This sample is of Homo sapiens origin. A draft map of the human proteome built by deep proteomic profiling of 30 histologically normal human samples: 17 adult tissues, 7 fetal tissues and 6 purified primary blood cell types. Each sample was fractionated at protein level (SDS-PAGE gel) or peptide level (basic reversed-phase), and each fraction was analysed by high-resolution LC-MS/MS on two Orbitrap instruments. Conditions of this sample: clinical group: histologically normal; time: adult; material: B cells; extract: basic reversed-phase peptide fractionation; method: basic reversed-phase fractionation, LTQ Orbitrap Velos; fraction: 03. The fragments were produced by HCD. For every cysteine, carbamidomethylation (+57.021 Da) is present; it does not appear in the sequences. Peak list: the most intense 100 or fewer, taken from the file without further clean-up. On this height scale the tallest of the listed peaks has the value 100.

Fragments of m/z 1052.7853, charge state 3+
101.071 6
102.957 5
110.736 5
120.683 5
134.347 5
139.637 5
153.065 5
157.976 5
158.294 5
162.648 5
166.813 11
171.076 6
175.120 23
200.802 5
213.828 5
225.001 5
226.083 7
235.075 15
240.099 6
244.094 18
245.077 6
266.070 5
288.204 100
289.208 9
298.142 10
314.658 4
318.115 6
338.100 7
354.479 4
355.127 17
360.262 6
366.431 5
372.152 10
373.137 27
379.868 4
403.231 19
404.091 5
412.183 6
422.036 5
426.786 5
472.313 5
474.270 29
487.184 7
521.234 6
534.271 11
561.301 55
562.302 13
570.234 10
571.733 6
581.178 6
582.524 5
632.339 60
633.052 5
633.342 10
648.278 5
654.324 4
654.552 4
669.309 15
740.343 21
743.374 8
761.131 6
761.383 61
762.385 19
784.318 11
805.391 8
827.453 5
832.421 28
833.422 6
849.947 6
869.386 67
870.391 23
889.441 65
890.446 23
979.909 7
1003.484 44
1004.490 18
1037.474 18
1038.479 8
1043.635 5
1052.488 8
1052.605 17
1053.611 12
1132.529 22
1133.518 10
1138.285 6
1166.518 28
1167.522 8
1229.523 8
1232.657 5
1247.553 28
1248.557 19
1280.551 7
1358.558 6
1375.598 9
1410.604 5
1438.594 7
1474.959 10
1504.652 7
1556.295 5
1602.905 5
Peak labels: y2 (288.204) | b8 (869.386) | y9 (889.441) | y7 (761.383) | y6 (632.339) | y5 (561.301) | y10 (1003.484) | y4 (474.270) | b11 (1166.518) | y12 (1247.553) | y8 (832.421) | internal-ENE (373.137) | y9 iso1 (890.446) | y1 (175.120) | b8 iso1 (870.391) | y11 (1132.529) | b7 (740.343) | y7 iso1 (762.385) | y12 iso1 (1248.557) | y3 (403.231) | y10 iso1 (1004.490) | b10 (1037.474) | internal-EN (244.094) | internal-ENE-H2O (355.127) | b2 (235.075) | b6 (669.309) | y5 iso1 (562.302) | internal-PHVAE (534.271) | internal-AEP (298.142) | y6 iso1 (633.342) | internal-NEQ (372.152) | b5 (570.234) | y2 iso1 (289.208) | y7-H2O (743.374) | b8-CH4SO (805.391) | b10 iso1 (1038.479) | b11 iso1 (1167.522) | internal-EN-H2O (226.083) | b12 (1280.551) | internal-NEQD (487.184) | y14 (1504.652) | internal-PAEN (412.183) | b2-CH4SO (171.076) | imm Q (101.071) | internal-DE (245.077) | b3-H2O (318.115) | y8 iso1 (833.422)
Peptide candidates:
1. M[Oxidation]STPHVAEPAENEQDEQDENGAEASADLR: very high
Theoretical neutral mass: 3155.3222 Da
Bonds covered: 21 of 28
Source protein: Moesin (MSN, P26038)
Species: Homo sapiens